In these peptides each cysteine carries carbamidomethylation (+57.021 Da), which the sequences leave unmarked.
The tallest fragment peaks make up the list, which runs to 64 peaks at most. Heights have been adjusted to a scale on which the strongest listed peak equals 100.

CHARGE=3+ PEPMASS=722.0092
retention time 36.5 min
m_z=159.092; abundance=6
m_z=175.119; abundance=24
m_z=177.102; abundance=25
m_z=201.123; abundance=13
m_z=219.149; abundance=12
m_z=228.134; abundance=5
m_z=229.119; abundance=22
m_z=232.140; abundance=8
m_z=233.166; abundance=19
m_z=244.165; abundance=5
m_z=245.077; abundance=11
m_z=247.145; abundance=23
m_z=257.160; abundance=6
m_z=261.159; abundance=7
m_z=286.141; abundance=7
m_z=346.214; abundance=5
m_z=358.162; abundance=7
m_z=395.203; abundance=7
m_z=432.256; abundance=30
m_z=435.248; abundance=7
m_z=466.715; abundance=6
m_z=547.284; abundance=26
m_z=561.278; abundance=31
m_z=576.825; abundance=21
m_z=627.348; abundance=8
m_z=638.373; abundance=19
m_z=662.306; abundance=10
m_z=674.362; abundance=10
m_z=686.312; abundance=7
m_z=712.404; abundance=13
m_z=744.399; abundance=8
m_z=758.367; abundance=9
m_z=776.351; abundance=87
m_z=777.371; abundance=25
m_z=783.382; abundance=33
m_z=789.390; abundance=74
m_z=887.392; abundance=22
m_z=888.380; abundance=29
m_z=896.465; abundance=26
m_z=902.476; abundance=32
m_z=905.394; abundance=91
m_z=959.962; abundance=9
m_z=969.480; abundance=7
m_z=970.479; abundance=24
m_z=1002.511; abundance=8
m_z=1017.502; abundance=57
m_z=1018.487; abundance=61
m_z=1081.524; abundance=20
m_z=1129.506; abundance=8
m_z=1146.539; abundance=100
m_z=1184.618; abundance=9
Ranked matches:
1. REFQLDLDEIENDN[+0.9840]GTVR | 0.99
PTMs: deamidation on N14 | Chemical formula: C90H142N26O36 | Calculated monoisotopic mass: 2163.0080 Da | Share of listed intensity explained: 66% | Bonds covered: 12 of 17 | Protein's organism: Homo sapiens
Explained peaks:
* 175.119 = y1
* 201.123 = int TV
* 229.119 = int LD
* 245.077 = int DE
* 257.160 = y2-NH3
* 358.162 = int LDE
* 395.203 = b6++
* 432.256 = y4
* 547.284 = y5
* 561.278 = b4
* 662.306 = y6
* 674.362 = b5
* 776.351 = y7
* 789.390 = b6
* 887.392 = y8-H2O
* 888.380 = y8-NH3
* 902.476 = b7
* 905.394 = y8
* 1017.502 = b8
* 1018.487 = y9
* 1129.506 = b9-NH3
* 1146.539 = b9

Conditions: Species sampled: Homo sapiens. The sample: run type: fraction series; strain: Hep3B; material: cells; health: hepatocellular carcinoma; method: Q Exactive, data-dependent LC-MS/MS; fraction: fraction 20. Fragmented by HCD.